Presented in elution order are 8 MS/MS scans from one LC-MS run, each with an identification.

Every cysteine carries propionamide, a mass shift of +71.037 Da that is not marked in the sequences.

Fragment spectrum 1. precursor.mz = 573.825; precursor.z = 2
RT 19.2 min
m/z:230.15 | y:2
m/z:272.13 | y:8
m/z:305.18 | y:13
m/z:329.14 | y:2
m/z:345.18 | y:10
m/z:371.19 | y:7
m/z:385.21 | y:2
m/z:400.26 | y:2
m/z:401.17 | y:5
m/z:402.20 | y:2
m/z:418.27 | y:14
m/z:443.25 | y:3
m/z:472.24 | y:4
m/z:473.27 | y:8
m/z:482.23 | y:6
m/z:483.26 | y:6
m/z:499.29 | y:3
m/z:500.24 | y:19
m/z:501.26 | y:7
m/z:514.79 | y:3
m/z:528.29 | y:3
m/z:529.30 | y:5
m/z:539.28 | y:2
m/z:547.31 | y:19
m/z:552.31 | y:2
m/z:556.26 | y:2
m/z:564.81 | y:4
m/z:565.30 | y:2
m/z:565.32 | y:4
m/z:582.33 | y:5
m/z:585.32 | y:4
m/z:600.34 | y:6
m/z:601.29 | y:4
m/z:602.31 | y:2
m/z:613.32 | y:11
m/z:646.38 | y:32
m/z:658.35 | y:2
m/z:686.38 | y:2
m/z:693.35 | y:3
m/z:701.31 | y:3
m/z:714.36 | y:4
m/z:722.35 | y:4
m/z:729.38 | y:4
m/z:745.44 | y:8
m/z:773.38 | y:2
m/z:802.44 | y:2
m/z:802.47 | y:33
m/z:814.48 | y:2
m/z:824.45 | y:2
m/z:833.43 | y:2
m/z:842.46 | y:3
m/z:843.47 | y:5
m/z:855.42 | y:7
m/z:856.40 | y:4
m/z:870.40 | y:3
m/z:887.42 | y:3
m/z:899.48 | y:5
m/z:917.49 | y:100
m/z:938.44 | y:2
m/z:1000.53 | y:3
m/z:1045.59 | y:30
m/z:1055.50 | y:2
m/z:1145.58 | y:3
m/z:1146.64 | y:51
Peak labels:
b2 230.15
int(DGV) 272.13
y3 305.18
b3 345.18
int(DGVV) 371.19
int(GVVE) 385.21
y4-H2O 400.26
b4 402.20
y4 418.27
int(VEIT) 443.25
a5 473.27
b5-H2O 483.26
b5 501.26
y10-NH3++ 514.79
y5-H2O 529.30
y5 547.31
prec-H2O++ 564.81
prec-NH3++ 565.32
b6-H2O 582.33
b6 600.34
y6 646.38
b7 729.38
y7 745.44
y8 802.47
b8-H2O 824.45
b8 842.46
y9-H2O 899.48
y9 917.49
b10 1000.53
y10 1045.59
prec 1146.64
Rank 1: TKDGVVEITGK
P(correct): 0.99

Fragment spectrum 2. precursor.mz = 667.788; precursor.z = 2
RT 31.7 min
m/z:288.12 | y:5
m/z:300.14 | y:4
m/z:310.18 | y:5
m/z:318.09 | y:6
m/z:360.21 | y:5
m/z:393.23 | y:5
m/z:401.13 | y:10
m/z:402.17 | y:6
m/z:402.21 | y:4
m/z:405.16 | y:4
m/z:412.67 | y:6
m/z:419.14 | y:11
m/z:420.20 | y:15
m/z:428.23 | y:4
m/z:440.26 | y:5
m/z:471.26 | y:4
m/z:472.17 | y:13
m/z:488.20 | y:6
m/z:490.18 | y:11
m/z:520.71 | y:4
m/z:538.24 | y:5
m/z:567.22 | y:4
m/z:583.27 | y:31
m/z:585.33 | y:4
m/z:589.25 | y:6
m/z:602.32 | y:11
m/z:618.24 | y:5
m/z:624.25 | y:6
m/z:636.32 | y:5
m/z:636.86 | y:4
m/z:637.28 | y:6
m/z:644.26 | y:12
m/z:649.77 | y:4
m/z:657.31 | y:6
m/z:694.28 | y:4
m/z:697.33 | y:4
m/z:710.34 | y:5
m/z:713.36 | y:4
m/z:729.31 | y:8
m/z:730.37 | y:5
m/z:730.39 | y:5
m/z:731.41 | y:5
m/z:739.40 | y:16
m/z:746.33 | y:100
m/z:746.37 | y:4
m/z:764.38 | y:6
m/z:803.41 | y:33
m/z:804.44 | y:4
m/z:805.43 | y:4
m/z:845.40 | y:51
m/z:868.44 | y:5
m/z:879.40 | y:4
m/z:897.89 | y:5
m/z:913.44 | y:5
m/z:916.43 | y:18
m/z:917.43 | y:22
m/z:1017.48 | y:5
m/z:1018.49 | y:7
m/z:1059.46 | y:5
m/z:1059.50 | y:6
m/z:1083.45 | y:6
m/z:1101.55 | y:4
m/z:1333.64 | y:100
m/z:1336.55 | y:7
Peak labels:
int(DTA) 288.12
b3 318.09
b4-H2O 401.13
b4 419.14
y3 420.20
b5-H2O 472.17
b5 490.18
y4 583.27
b6 589.25
y5 746.33
y6 845.40
y7 916.43
y8 1017.48
Rank 1: SDDTAVYYCAR
P(correct): 0.99

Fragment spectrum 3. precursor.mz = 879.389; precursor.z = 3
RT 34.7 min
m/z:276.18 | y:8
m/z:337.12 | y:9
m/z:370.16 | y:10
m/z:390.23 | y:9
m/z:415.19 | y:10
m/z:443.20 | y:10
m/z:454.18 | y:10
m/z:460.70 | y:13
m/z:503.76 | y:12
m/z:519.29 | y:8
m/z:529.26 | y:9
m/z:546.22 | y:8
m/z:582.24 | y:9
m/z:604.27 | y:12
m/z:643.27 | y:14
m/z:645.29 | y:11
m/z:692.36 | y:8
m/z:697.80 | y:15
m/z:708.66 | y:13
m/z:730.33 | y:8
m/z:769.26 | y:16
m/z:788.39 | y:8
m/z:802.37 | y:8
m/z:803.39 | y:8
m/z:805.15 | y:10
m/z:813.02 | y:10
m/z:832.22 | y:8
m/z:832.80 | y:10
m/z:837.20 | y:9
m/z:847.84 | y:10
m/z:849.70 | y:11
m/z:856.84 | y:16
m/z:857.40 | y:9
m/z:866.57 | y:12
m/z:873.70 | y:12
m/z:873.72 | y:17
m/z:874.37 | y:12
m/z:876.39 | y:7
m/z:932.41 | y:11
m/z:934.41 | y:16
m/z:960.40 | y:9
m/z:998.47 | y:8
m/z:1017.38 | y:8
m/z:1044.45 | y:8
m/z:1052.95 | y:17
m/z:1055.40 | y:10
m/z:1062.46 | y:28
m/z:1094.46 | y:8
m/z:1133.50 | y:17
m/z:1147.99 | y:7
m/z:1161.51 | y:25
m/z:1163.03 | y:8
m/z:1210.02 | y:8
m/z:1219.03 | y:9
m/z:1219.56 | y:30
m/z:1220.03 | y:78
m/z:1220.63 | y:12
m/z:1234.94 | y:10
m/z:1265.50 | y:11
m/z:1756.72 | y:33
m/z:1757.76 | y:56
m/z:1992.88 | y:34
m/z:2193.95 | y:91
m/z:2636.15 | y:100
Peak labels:
a5 415.19
b5 443.20
y9++ 460.70
y4 519.29
y15++ 802.37
y23+++ 813.02
y16-H2O++ 857.40
prec-NH3+++ 873.72
y19-H2O++ 1052.95
y22++ 1161.51
y23-H2O++ 1210.02
y23++ 1219.03
y12 1265.50
y20 2193.95
prec 2636.15
Rank 1: AQDGAAMEMQPLKSEEGGDGDEKDK
P(correct): 0.90

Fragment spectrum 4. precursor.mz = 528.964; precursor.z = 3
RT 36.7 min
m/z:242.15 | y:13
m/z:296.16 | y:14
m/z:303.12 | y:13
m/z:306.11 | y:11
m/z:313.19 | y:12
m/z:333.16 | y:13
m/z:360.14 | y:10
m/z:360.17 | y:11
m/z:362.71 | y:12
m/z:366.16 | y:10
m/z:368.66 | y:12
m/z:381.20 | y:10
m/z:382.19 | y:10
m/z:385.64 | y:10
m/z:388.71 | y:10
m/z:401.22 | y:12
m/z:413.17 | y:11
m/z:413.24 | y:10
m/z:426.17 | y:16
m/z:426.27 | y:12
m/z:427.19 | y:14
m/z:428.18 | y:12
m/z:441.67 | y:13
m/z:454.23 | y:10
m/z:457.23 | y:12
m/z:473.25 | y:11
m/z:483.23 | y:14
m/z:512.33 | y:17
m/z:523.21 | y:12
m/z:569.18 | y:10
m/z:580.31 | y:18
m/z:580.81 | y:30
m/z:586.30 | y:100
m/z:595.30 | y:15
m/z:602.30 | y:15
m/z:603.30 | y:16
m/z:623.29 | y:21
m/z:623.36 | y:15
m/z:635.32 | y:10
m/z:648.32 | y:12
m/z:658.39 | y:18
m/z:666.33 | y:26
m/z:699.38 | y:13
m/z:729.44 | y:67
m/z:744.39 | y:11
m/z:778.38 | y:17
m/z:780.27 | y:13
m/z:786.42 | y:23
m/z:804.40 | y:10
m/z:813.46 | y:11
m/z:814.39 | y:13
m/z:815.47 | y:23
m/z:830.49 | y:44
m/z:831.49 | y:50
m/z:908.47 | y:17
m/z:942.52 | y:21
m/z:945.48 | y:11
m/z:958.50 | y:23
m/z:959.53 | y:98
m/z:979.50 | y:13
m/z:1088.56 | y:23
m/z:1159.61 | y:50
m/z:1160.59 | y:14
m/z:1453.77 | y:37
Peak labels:
b2 242.15
b3-NH3 296.16
int(EET) 360.14
b4 426.27
y4-H2O 512.33
y10++ 580.31
y5 658.39
y6 729.44
y7-NH3 813.46
y7 830.49
y8-NH3 942.52
y8 959.53
y9 1088.56
y10 1159.61
y13-H2O 1453.77
Rank 1: IQALAEETAQNLKR
P(correct): 0.99

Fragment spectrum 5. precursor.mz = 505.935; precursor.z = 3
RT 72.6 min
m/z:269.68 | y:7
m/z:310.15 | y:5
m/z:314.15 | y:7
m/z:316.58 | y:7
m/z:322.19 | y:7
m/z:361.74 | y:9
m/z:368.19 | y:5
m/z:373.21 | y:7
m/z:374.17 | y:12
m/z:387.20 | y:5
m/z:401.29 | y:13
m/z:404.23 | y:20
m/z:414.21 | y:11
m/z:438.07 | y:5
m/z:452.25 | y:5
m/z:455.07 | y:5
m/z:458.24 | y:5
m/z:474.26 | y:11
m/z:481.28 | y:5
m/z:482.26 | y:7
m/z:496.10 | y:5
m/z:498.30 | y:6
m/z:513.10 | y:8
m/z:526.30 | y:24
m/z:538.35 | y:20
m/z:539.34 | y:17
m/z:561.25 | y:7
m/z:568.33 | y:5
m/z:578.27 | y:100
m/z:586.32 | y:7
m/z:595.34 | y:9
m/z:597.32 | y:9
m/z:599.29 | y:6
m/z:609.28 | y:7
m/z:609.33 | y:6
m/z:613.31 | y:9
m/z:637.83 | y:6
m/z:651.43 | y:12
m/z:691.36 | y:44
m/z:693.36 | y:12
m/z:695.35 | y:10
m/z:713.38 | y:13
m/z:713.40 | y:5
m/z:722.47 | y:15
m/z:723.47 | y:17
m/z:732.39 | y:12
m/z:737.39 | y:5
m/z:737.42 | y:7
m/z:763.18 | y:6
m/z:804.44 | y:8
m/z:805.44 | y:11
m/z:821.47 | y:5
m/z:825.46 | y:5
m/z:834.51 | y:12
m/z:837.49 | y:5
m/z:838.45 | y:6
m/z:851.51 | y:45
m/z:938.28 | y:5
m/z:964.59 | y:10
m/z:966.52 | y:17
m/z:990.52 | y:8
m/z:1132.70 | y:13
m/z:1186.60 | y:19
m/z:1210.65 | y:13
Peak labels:
int(NQA) 314.15
y4-NH3 387.20
y4 404.23
a5 498.30
b5 526.30
y5-NH3 561.25
y5 578.27
y6 691.36
b6-NH3 695.35
y7 804.44
b7 825.46
y8 990.52
Rank 1: VNQAIWLLCTGAR
P(correct): 0.90

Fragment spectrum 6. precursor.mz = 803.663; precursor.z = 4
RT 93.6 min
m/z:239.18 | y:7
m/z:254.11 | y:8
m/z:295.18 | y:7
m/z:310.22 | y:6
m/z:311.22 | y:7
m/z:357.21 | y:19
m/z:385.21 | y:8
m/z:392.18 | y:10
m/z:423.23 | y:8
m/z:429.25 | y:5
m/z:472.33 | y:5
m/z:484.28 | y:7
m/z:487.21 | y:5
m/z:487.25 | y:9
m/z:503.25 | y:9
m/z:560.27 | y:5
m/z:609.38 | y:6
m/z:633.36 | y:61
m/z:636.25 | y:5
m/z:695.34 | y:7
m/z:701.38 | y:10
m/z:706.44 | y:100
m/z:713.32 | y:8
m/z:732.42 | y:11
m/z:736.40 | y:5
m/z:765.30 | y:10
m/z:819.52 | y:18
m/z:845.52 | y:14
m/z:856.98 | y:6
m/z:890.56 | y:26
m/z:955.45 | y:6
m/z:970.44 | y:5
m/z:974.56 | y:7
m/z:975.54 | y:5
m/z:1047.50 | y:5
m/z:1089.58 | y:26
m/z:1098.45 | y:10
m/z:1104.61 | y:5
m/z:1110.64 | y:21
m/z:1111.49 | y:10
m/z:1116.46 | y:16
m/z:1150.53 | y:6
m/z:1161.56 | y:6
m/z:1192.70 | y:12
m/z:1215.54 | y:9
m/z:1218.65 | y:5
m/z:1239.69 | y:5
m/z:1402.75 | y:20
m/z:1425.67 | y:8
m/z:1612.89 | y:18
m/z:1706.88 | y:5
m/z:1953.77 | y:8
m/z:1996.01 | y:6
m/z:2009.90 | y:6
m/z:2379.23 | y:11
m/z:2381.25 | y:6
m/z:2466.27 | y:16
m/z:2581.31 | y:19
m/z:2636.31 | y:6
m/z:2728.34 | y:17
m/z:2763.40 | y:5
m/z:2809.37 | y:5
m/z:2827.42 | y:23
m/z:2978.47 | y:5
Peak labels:
y4 472.33
int(PIYE) 503.25
int(PIYEG) 560.27
y5 609.38
y6 706.44
y7 819.52
y8 890.56
y10 1110.64
b22++ 1161.56
y11 1239.69
y12 1402.75
y14 1612.89
Rank 1: TTGIVM[Oxidation]DSGDGVTHIVPIYEGYALPHAILR
P(correct): 0.90

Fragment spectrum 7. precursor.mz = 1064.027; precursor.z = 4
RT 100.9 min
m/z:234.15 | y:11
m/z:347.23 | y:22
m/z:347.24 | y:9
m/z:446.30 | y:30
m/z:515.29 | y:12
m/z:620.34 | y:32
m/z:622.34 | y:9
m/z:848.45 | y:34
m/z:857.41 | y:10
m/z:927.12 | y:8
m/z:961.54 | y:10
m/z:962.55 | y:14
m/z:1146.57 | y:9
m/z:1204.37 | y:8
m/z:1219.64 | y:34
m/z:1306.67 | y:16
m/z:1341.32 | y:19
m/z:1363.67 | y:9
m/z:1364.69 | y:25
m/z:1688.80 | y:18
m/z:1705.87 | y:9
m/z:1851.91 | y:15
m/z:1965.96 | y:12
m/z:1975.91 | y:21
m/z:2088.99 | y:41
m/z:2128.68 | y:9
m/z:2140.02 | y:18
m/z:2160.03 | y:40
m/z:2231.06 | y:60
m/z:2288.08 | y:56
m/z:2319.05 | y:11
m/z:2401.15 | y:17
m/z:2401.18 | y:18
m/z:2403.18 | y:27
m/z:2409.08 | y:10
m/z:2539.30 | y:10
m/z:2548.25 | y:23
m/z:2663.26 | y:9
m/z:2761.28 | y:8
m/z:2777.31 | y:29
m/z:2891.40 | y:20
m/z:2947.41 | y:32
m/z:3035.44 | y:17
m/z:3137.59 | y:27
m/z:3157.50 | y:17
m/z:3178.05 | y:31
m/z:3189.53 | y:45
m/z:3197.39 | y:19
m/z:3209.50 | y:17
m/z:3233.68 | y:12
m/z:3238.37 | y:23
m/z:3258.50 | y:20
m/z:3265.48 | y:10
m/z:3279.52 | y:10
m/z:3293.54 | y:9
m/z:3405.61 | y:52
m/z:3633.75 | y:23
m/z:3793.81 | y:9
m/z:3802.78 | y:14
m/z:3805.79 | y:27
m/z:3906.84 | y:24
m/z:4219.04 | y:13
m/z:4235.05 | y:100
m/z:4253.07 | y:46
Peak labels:
y3 347.23
y4 446.30
y5 620.34
y7 848.45
y8 961.54
y11 1219.64
y12 1306.67
y13 1363.67
b14 1688.80
b17 1975.91
b18 2088.99
b19 2160.03
b20 2231.06
b21 2288.08
b22 2401.18
b23 2548.25
b25 2777.31
b27 2947.41
b32 3405.61
b34 3633.75
b36 3906.84
prec 4253.07
Rank 1: FRPDMEEEEAKNLVSEAIAAGIFNDLGSGSNIDLCVISK
P(correct): 0.90

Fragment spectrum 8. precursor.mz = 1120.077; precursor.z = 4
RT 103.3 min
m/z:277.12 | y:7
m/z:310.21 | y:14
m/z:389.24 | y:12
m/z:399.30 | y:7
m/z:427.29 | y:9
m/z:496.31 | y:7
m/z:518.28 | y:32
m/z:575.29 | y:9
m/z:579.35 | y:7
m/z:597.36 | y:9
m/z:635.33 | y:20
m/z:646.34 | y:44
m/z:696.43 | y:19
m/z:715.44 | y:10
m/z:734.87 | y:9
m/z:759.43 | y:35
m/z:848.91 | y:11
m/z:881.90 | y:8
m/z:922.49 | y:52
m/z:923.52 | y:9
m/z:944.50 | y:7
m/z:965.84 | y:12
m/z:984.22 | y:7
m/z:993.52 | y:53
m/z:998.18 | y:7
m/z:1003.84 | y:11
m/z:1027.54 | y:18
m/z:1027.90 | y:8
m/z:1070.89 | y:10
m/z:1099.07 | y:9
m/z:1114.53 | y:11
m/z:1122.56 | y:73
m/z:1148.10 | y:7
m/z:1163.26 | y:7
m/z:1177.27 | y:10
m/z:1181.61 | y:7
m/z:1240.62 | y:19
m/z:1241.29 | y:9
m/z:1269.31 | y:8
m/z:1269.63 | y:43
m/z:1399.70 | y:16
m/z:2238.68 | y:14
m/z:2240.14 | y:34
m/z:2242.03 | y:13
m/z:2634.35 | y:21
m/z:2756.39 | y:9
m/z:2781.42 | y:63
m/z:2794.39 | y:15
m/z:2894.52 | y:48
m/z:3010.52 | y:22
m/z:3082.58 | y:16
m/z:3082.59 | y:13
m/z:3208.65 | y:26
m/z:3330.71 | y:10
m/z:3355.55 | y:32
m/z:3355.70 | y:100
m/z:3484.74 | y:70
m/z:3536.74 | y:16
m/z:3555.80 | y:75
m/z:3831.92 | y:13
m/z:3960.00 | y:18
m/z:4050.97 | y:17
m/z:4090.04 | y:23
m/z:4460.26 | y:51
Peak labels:
b3-H2O 310.21
y3 389.24
a4 399.30
b4 427.29
b5-H2O 496.31
y4 518.28
b6-H2O 597.36
y10++ 635.33
y5 646.34
b7-H2O 696.43
y12++ 734.87
y6 759.43
y14++ 848.91
y7 922.49
y8 993.52
b27+++ 1003.84
b28+++ 1027.54
y9 1122.56
y10 1269.63
b24 2634.35
b25 2781.42
b26 2894.52
b29 3208.65
b30 3355.70
b31 3484.74
b32 3555.80
b34 3831.92
b35 3960.00
y35 4050.97
Rank 1: LTIVSTVGFGDQINKEDSYKPIVEFIDAQFEAYLQEELK
P(correct): 0.90

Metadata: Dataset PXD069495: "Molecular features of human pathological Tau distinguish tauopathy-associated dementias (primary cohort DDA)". The sample is from Homo sapiens. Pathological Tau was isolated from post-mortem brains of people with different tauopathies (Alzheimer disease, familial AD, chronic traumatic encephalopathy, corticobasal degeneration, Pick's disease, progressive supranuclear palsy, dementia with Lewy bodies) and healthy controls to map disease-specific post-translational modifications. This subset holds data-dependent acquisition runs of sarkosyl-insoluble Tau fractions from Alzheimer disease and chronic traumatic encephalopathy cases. Sample conditions: material: cerebral cortex; clinical group: Alzheimer disease; extract: sarkosyl-insoluble fraction. The digesting enzyme was trypsin. Tandem mass spectra were obtained on timsTOF Pro.